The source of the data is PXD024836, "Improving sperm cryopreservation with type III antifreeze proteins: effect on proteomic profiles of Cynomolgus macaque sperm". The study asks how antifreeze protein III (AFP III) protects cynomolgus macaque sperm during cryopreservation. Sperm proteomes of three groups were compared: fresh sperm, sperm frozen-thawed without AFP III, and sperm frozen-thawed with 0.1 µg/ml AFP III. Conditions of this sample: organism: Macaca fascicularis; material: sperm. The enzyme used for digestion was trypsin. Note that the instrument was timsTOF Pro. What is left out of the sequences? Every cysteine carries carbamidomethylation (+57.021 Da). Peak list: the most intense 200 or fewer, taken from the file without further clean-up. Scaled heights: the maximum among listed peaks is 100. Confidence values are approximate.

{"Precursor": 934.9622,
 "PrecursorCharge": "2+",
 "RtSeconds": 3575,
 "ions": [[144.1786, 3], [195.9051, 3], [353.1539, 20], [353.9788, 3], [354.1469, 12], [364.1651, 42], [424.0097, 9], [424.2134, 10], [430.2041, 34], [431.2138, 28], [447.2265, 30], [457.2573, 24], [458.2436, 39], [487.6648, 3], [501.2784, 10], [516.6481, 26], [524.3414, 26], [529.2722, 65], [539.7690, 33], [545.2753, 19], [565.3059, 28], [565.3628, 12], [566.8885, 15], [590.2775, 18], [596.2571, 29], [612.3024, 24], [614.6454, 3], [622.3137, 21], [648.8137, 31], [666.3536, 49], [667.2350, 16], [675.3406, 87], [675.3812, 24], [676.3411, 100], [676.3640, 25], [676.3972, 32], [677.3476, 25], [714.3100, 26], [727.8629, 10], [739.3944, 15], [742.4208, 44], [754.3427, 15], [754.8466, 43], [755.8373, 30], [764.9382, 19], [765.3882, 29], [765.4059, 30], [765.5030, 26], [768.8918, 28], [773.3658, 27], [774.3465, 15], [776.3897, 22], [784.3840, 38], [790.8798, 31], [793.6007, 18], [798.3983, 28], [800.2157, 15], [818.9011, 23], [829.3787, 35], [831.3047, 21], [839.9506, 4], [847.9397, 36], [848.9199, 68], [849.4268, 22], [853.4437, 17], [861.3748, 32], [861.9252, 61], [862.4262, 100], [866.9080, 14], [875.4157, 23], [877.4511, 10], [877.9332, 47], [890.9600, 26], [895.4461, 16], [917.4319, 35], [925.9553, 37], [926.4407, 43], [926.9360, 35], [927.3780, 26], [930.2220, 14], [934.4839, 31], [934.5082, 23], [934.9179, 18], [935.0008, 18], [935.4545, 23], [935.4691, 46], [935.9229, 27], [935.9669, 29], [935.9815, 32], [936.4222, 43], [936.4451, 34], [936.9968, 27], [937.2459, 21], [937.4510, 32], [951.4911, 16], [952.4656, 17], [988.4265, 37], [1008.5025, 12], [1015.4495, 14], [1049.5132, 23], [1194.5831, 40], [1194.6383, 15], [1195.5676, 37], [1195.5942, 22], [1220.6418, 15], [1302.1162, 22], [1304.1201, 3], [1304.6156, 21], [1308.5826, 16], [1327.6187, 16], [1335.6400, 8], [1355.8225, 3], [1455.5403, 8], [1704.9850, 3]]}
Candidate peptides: {"TNHLVTVEGGWPQFGVGA": "70%"}
Marked peaks: 675.3406 -> y7 | 1304.6156 -> y13 | 353.1539 -> b3 | 565.3059 -> b5 | 666.3536 -> b6 | 951.4911 -> b9 | 1008.5025 -> b10 | 1194.5831 -> b11 | 861.9252 -> b16 2+ | 818.9011 -> y16-NH3 2+ | 925.9553 -> parent-H2O 2+ | 926.4407 -> parent-NH3 2+ | 862.4262 -> b16 2+ M+1 | 926.9360 -> parent-NH3 2+ M+1 | 1195.5942 -> b11 M+1